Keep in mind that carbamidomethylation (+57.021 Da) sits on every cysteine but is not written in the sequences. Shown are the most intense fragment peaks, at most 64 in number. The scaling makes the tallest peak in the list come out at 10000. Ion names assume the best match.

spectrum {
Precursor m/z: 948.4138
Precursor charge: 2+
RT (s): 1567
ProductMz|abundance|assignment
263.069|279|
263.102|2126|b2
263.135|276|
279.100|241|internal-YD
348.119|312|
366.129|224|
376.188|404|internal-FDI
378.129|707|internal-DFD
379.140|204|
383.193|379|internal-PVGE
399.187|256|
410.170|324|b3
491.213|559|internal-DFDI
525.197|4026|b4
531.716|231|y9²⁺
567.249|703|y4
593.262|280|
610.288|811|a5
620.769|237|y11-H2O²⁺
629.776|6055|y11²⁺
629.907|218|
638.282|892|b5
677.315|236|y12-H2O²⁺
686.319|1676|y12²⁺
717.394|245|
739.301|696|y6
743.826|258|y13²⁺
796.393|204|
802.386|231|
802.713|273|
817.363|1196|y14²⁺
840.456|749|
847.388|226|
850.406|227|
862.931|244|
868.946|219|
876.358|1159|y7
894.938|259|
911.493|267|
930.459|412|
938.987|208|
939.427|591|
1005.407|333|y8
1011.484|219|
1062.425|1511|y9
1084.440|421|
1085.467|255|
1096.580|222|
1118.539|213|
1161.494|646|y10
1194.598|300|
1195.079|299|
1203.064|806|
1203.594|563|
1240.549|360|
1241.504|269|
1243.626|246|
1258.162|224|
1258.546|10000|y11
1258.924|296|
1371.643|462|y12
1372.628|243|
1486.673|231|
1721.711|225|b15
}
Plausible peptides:
  FDFDIPVGEHGDNYDR, probability 99%
Modified residues: none
Explained intensity: 76%
From protein: NADH-quinone oxidoreductase subunit D (nuoD, Q1D8S7)
Residues: 266-281
Organism: Myxococcus xanthus
Measured neutral mass: 1894.813 Da

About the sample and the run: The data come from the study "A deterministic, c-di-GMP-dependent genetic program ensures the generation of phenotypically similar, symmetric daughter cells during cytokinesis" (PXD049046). Sample from Myxococcus xanthus. Recorded for this sample: material: cells; treatment: biotin 100 µM and cephalexin 35 µg/ml; time: 4 h; medium: 1% CTT liquid medium; extract: streptavidin enrichment of biotinylated proteins, on-bead tryptic digest. Protease used: trypsin. Spectra were acquired by HCD fragmentation; the instrument was Orbitrap Exploris 480.